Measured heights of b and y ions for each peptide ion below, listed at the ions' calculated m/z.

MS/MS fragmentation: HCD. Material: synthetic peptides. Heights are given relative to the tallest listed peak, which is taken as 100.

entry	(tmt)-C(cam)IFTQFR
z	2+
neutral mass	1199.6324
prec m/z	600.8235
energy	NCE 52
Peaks
m/z 175.12; int 43.0; annotation y1
m/z 322.19; int 7.0; annotation y2
m/z 390.20; int 100.0; annotation b1
m/z 450.25; int 3.0; annotation y3
m/z 503.28; int 43.0; annotation b2
m/z 551.29; int 3.0; annotation y4
m/z 650.35; int 16.0; annotation b3
m/z 698.36; int 2.0; annotation y5
m/z 751.40; int 2.0; annotation b4
m/z 811.45; int 1.0; annotation y6
//

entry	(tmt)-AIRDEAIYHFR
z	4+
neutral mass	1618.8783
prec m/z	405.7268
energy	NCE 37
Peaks
m/z 175.12; int 37.0; annotation y1
m/z 230.13; int 23.0; annotation y3++
m/z 285.70; int 4.0; annotation b3++
m/z 301.21; int 9.0; annotation b1
m/z 311.66; int 2.0; annotation y4++
m/z 322.19; int 53.0; annotation y2
m/z 343.21; int 30.0; annotation b4++
m/z 407.73; int 100.0; annotation b5++
m/z 414.29; int 6.0; annotation b2
m/z 443.25; int 46.0; annotation b6++
m/z 459.25; int 41.0; annotation y3
m/z 499.80; int 16.0; annotation b7++
m/z 581.33; int 4.0; annotation b8++
m/z 622.31; int 24.0; annotation y4
m/z 660.35; int 2.0; annotation y10++
m/z 735.39; int 3.0; annotation y5
m/z 814.46; int 10.0; annotation b5
m/z 885.50; int 10.0; annotation b6
m/z 998.58; int 3.0; annotation b7
//

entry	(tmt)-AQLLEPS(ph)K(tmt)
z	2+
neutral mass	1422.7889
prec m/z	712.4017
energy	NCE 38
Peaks
m/z 301.21; int 35.0; annotation b1
m/z 376.28; int 30.0; annotation y1
m/z 429.27; int 53.0; annotation b2
m/z 542.35; int 100.0; annotation b3
m/z 655.43; int 35.0; annotation b4
m/z 784.48; int 60.0; annotation b5
m/z 881.53; int 2.0; annotation b6
//

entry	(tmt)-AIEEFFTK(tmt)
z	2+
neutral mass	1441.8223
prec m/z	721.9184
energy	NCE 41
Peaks
m/z 301.21; int 100.0; annotation b1
m/z 376.28; int 43.0; annotation y1
m/z 414.29; int 42.0; annotation b2
m/z 477.32; int 39.0; annotation y2
m/z 543.33; int 49.0; annotation b3
m/z 624.39; int 33.0; annotation y3
m/z 672.38; int 75.0; annotation b4
m/z 771.46; int 32.0; annotation y4
m/z 819.45; int 45.0; annotation b5
m/z 900.50; int 20.0; annotation y5
m/z 966.51; int 20.0; annotation b6
m/z 1029.55; int 21.0; annotation y6
m/z 1067.56; int 8.0; annotation b7
m/z 1142.63; int 15.0; annotation y7
//

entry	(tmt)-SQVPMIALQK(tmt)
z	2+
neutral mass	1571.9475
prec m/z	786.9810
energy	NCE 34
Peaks
m/z 317.20; int 26.0; annotation b1
m/z 376.28; int 34.0; annotation y1
m/z 445.26; int 100.0; annotation b2
m/z 504.33; int 24.0; annotation y2
m/z 544.33; int 55.0; annotation b3
m/z 617.42; int 21.0; annotation y3
m/z 641.38; int 3.0; annotation b4
m/z 688.46; int 24.0; annotation y4
m/z 772.42; int 20.0; annotation b5
m/z 801.54; int 9.0; annotation y5
m/z 885.51; int 11.0; annotation b6
m/z 932.58; int 5.0; annotation y6
m/z 956.54; int 12.0; annotation b7
m/z 1029.63; int 59.0; annotation y7
m/z 1069.63; int 5.0; annotation b8
m/z 1128.70; int 6.0; annotation y8
m/z 1197.69; int 4.0; annotation b9
m/z 1256.76; int 2.0; annotation y9
//

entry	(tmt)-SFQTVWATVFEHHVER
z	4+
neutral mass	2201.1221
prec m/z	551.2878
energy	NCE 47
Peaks
m/z 175.12; int 67.0; annotation y1
m/z 270.65; int 9.0; annotation y4++
m/z 304.16; int 16.0; annotation y2
m/z 317.20; int 86.0; annotation b1
m/z 339.18; int 14.0; annotation y5++
m/z 403.23; int 27.0; annotation y3
m/z 464.27; int 100.0; annotation b2
m/z 477.23; int 7.0; annotation y7++
m/z 540.29; int 51.0; annotation y4
m/z 592.33; int 94.0; annotation b3
m/z 677.35; int 42.0; annotation y5
m/z 693.38; int 40.0; annotation b4
m/z 792.45; int 6.0; annotation b5
m/z 806.39; int 18.0; annotation y6
m/z 953.46; int 27.0; annotation y7
m/z 1052.53; int 8.0; annotation y8
m/z 1153.57; int 4.0; annotation y9
m/z 1224.61; int 3.0; annotation y10
//

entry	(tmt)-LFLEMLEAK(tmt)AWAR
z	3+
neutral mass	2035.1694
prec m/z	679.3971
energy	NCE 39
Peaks
m/z 175.12; int 100.0; annotation y1
m/z 246.16; int 14.0; annotation y2
m/z 343.25; int 86.0; annotation b1
m/z 430.77; int 4.0; annotation y5++
m/z 432.24; int 18.0; annotation y3
m/z 466.29; int 82.0; annotation y6++
m/z 490.32; int 49.0; annotation b2
m/z 503.27; int 20.0; annotation y4
m/z 530.81; int 15.0; annotation y7++
m/z 587.35; int 13.0; annotation y8++
m/z 603.41; int 40.0; annotation b3
m/z 652.87; int 49.0; annotation y9++
m/z 717.39; int 26.0; annotation y10++
m/z 732.45; int 82.0; annotation b4
m/z 767.46; int 45.0; annotation b9++
m/z 773.93; int 33.0; annotation y11++
m/z 802.98; int 41.0; annotation b10++
m/z 847.47; int 64.0; annotation y12++
m/z 860.53; int 9.0; annotation y5
m/z 863.49; int 40.0; annotation b5
m/z 896.02; int 16.0; annotation b11++
m/z 931.54; int 36.0; annotation b12++
m/z 976.57; int 11.0; annotation b6
m/z 1060.61; int 15.0; annotation y7
m/z 1105.62; int 11.0; annotation b7
m/z 1173.69; int 9.0; annotation y8
m/z 1176.65; int 3.0; annotation b8
m/z 1304.73; int 7.0; annotation y9
m/z 1433.78; int 5.0; annotation y10
//

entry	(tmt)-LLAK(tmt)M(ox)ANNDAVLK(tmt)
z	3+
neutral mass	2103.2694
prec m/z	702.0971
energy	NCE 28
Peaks
m/z 343.25; int 35.0; annotation b1
m/z 376.28; int 36.0; annotation y1
m/z 442.82; int 14.0; annotation b4++
m/z 456.34; int 18.0; annotation b2
m/z 489.36; int 50.0; annotation y2
m/z 516.34; int 11.0; annotation b5++
m/z 527.38; int 9.0; annotation b3
m/z 551.86; int 18.0; annotation b6++
m/z 588.43; int 24.0; annotation y3
m/z 608.88; int 22.0; annotation b7++
m/z 659.47; int 72.0; annotation y4
m/z 665.90; int 18.0; annotation b8++
m/z 723.41; int 100.0; annotation b9++
m/z 758.93; int 26.0; annotation b10++
m/z 774.49; int 11.0; annotation y5
m/z 789.46; int 5.0; annotation y10++
m/z 808.47; int 25.0; annotation b11++
m/z 824.98; int 10.0; annotation y11++
m/z 881.52; int 16.0; annotation y12++
m/z 888.54; int 6.0; annotation y6
m/z 1002.58; int 6.0; annotation y7
//

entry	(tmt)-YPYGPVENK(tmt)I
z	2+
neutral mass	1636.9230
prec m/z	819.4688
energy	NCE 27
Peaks
m/z 393.23; int 100.0; annotation b1
m/z 464.79; int 1.0; annotation y6++
m/z 489.36; int 4.0; annotation y2
m/z 490.29; int 3.0; annotation b2
m/z 493.30; int 2.0; annotation y7++
m/z 603.40; int 11.0; annotation y3
m/z 623.36; int 33.0; annotation y9++
m/z 653.35; int 7.0; annotation b3
m/z 710.37; int 8.0; annotation b4
m/z 732.45; int 6.0; annotation y4
m/z 753.92; int 12.0; annotation b9++
m/z 906.49; int 2.0; annotation b6
m/z 928.57; int 9.0; annotation y6
m/z 985.59; int 12.0; annotation y7
m/z 1035.53; int 5.0; annotation b7
m/z 1148.65; int 2.0; annotation y8
m/z 1245.70; int 55.0; annotation y9
//

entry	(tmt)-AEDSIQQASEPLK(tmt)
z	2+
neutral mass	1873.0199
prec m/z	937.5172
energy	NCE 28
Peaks
m/z 301.21; int 12.0; annotation b1
m/z 376.28; int 46.0; annotation y1
m/z 430.25; int 15.0; annotation b2
m/z 489.36; int 3.0; annotation y2
m/z 545.28; int 65.0; annotation b3
m/z 586.41; int 100.0; annotation y3
m/z 632.31; int 15.0; annotation b4
m/z 715.46; int 9.0; annotation y4
m/z 745.39; int 17.0; annotation b5
m/z 802.49; int 17.0; annotation y5
m/z 1072.55; int 9.0; annotation b8
m/z 1129.64; int 7.0; annotation y8
m/z 1159.58; int 4.0; annotation b9
m/z 1242.73; int 2.0; annotation y9
m/z 1288.62; int 13.0; annotation b10
m/z 1329.76; int 9.0; annotation y10
m/z 1444.78; int 1.0; annotation y11
//

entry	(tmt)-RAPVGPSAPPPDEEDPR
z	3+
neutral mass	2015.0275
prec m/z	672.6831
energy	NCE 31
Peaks
m/z 175.12; int 2.0; annotation y1
m/z 272.17; int 89.0; annotation y2
m/z 447.77; int 3.0; annotation b7++
m/z 483.29; int 11.0; annotation b8++
m/z 526.24; int 4.0; annotation y9++
m/z 531.82; int 8.0; annotation b9++
m/z 580.34; int 2.0; annotation b10++
m/z 645.28; int 2.0; annotation y5
m/z 653.43; int 1.0; annotation b4
m/z 686.38; int 10.0; annotation b12++
m/z 710.45; int 1.0; annotation b5
m/z 750.90; int 2.0; annotation b13++
m/z 815.43; int 3.0; annotation b14++
m/z 857.36; int 2.0; annotation y7
m/z 872.94; int 100.0; annotation b15++
m/z 894.54; int 1.0; annotation b7
m/z 954.42; int 5.0; annotation y8
m/z 965.57; int 15.0; annotation b8
m/z 1051.47; int 6.0; annotation y9
m/z 1062.63; int 1.0; annotation b9
//